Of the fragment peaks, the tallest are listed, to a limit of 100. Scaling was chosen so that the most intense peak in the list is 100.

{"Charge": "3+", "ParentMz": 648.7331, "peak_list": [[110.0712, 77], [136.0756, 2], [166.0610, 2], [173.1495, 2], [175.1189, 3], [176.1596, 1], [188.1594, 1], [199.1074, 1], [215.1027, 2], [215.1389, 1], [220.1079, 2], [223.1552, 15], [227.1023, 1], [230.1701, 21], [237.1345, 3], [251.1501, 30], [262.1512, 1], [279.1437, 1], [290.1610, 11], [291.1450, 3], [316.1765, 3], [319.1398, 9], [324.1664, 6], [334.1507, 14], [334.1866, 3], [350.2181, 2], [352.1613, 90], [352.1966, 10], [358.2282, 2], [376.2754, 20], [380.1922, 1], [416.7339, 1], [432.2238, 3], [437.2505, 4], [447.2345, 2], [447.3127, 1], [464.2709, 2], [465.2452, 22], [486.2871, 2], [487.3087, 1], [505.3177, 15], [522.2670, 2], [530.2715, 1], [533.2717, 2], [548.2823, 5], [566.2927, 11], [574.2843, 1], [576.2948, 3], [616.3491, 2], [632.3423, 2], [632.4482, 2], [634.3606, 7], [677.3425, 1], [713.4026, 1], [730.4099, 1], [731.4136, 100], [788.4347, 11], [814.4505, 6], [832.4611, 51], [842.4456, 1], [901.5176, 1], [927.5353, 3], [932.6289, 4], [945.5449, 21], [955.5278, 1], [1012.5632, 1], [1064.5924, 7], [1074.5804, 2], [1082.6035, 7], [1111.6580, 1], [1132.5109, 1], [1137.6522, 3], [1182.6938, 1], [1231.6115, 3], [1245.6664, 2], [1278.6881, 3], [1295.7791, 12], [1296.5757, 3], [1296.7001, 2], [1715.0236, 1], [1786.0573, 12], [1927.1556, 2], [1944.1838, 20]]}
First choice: [TMT6plex]-QQIANLDK[TMT6plex]QAK[TMT6plex] - 0.90
Chemical formula: C77[13C]12H153N20[15N]3O24 | Calculated mass: 1943.1772 Da | Mass error: +0.1 ppm | Share of listed intensity explained: 10% | Bonds covered: 5 of 10 | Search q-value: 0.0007 | Neutral mass: 1943.177 Da | Residues whose order the peaks leave open: I3-D7, K8-Q9
Matched peaks:
y1+	376.2754
y2+	447.3127
y4+	932.6289
b1+	358.2282
b2+	486.2871
b7+	1012.5632
precursor+	1944.1838
tag ion	230.1701

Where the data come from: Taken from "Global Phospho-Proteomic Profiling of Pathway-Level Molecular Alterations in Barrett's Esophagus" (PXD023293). Species: Homo sapiens. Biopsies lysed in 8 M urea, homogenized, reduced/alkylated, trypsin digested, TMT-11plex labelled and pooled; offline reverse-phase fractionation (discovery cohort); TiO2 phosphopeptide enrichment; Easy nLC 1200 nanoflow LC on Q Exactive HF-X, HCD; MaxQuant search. Experimental condition: material: esophageal biopsy; multiplexed: Barrett's esophagus, paired adjacent normal and non-Barrett's control biopsies. Protein digestion was performed with trypsin. The spectra were recorded on Q Exactive HF-X. The software merged each recognised isotope cluster into one peak at charge 1.